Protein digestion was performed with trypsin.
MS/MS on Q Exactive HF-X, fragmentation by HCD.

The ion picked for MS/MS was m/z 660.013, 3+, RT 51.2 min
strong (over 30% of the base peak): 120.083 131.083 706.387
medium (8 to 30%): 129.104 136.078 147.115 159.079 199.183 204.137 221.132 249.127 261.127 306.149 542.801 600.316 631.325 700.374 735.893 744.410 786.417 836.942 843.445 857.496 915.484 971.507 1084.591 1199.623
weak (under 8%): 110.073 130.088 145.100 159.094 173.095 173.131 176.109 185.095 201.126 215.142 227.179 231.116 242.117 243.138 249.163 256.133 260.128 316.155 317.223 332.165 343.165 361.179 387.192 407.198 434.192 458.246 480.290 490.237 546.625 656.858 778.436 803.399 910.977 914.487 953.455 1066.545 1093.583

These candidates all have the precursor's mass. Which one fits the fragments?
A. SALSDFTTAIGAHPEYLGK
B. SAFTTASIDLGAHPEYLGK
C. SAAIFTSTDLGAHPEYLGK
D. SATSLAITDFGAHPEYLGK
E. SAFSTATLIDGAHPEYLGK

B
Ion matches (b and y): 11 for A, 20 for B, 13 for C, 10 for D and 14 for E.

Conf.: 0.99
Matched peaks: 120.083 -> Imm-F, 131.083 -> a2, 706.387 -> y6, 159.079 -> b2, 971.507 -> y9, 786.417 -> y15++, 204.137 -> y2, 700.374 -> y13++, 1199.623 -> y11, 735.893 -> y14++, 221.132 -> internal FT-CO, 249.127 -> internal FT, 306.149 -> b3, 136.078 -> Imm-Y, 836.942 -> y16++, 542.801 -> y10++, 843.445 -> y7, 129.104 -> y1-H2O, 600.316 -> y11++, 147.115 -> y1, 1084.591 -> y10, 656.858 -> y12++, 316.155 -> internal SID, 317.223 -> y3, 231.116 -> internal FT-H2O, 407.198 -> b4, 110.073 -> Imm-H, 173.131 -> internal SI-CO, 130.088 -> y1-NH3, 480.290 -> y4, 242.117 -> internal TAS-H2O, 173.095 -> internal TA, 490.237 -> b5-H2O, 201.126 -> internal SI, 260.128 -> internal TAS, 387.192 -> internal ASID, 914.487 -> y8, 361.179 -> internal TTAS, 145.100 -> internal TA-CO